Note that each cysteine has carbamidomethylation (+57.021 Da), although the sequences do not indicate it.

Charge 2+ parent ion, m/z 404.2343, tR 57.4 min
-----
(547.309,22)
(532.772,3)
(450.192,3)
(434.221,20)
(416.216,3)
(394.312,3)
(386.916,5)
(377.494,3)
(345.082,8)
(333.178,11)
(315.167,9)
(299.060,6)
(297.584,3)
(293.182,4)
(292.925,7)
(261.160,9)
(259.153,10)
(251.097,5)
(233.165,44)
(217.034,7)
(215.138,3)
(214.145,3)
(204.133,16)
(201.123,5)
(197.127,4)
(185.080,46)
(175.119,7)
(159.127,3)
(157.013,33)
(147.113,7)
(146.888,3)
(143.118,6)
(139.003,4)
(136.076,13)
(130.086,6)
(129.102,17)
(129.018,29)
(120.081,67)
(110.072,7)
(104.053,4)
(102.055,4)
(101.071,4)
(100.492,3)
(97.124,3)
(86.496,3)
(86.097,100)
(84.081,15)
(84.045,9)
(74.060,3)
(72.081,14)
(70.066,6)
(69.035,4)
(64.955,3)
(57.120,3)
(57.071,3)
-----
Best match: LFITEGK (very strong)
Modified residues: none
Chemical formula: C38H62N8O11
Organism: Bacillus atrophaeus
What each peak is: [(74.06, "imm(T)"), (84.05, "imm(E-H2O)"), (84.08, "imm(K-NH3)"), (86.10, "imm(L/I)"), (102.06, "imm(E)"), (120.08, "imm(F)"), (129.10, "y(1)-H2O+"), (130.09, "y(1)-NH3+"), (147.11, "y(1)+"), (197.13, "int. IT-H2O"), (204.13, "y(2)+"), (215.14, "int. IT"), (233.17, "a(2)+"), (261.16, "b(2)+"), (315.17, "y(3)-H2O+"), (333.18, "y(3)+"), (416.22, "y(4)-H2O+"), (434.22, "y(4)+"), (547.31, "y(5)+")]

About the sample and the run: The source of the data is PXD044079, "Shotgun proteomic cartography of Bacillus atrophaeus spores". Taxonomy: Bacillus atrophaeus ATCC 9372. Experimental condition: strain: ATCC 9372; material: spores; extract: SDS-PAGE single band, trypsin digest. Cleavage enzyme: trypsin. Mass spectrometer: Q Exactive HF.